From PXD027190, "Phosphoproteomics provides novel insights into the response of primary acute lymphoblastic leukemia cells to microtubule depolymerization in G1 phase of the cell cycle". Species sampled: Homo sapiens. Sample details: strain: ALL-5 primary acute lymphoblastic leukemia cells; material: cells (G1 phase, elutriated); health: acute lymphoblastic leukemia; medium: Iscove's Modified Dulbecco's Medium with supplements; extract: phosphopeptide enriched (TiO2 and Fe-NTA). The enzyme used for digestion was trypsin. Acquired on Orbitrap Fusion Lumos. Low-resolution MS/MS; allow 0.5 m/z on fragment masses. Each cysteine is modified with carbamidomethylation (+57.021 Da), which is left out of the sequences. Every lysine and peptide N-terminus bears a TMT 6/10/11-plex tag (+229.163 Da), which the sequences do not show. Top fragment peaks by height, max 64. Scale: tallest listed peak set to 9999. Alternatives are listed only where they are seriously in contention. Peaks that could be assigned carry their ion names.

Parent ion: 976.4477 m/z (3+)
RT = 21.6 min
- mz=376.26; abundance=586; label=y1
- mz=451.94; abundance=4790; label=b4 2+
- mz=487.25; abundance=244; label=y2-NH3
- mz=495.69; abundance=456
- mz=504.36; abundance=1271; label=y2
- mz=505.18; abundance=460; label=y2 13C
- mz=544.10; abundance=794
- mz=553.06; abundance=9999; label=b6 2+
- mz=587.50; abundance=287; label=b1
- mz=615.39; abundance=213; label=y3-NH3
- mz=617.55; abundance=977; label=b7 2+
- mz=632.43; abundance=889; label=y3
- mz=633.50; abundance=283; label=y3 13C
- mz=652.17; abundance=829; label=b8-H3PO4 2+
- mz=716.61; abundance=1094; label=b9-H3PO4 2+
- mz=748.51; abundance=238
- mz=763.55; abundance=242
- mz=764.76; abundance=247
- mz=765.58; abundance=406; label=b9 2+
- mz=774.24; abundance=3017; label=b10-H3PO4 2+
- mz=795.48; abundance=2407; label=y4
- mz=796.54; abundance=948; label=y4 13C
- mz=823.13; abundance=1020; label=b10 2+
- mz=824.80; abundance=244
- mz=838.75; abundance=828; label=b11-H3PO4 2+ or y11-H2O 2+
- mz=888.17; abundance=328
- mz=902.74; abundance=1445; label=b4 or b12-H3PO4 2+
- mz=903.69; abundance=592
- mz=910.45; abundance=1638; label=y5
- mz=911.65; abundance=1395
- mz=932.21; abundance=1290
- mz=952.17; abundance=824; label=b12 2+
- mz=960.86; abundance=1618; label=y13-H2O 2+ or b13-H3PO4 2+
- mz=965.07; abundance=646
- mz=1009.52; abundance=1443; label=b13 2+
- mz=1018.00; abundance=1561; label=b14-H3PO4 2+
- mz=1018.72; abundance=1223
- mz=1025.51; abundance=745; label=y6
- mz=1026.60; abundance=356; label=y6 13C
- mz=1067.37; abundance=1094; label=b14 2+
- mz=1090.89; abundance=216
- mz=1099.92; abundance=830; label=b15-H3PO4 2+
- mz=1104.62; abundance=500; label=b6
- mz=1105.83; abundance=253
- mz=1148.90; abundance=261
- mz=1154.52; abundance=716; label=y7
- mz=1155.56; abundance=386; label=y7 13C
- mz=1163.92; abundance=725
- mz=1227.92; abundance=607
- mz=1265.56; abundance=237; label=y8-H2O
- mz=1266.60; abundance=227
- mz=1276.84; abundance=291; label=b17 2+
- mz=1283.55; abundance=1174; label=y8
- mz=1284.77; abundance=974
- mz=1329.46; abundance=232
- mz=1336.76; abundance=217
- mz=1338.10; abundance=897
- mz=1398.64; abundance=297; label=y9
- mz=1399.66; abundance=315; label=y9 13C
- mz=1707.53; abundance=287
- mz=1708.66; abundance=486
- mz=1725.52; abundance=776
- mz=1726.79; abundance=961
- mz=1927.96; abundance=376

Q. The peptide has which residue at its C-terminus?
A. Lysine (K).

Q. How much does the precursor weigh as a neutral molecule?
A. The value is 2926.321 Da, the product of (m/z − 1.00728) and 3.

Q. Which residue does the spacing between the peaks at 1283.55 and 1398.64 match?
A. The difference is 115.09, which corresponds to aspartate (D), residue mass 115.03.

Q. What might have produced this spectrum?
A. {"KSLDSDES[Phospho]EDEEDDYQQK": "98%"}

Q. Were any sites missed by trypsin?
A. Missed cleavages: 1; C-terminal to K1.